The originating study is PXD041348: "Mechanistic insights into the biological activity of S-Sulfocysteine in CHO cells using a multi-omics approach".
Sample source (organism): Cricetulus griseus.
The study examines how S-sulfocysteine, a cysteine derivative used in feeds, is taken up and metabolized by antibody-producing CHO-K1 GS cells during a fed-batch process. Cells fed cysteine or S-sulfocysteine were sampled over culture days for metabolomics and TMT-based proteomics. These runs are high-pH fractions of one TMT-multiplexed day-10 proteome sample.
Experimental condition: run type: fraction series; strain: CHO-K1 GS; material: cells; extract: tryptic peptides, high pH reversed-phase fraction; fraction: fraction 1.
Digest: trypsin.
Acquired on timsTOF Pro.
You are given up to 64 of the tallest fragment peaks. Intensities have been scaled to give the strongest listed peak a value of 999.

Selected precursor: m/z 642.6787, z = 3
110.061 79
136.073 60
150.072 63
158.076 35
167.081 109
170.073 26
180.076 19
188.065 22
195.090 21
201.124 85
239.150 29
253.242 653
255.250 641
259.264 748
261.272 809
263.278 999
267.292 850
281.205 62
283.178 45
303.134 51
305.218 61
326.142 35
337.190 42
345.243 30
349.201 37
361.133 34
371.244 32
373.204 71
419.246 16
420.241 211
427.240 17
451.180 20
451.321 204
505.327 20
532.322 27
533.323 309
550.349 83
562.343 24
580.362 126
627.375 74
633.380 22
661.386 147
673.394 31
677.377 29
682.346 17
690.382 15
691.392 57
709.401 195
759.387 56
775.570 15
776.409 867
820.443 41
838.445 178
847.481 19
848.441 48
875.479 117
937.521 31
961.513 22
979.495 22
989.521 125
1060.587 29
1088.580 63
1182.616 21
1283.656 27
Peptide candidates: {"[TMTpro]-DIQDVNVEEEK[TMTpro]": "99%"}
Modifications: a TMTpro tag on the N-terminus and a TMTpro tag on K11 | Theoretical neutral mass: 1925.0239 Da | Bond coverage: 10 of 10 | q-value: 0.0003 | Precursor neutral mass: 1925.014 Da
Peak annotations: 420.241 (b1), 451.321 (y1), 505.327 (a2), 533.323 (b2), 562.343 (y2-H2O), 580.362 (y2), 633.380 (a3), 661.386 (b3), 691.392 (y3-H2O), 709.401 (y3), 759.387 (b4-NH3), 776.409 (b4), 820.443 (y4-H2O), 838.445 (y4), 847.481 (a5), 875.479 (b5), 937.521 (y5), 989.521 (b6), 1088.580 (b7)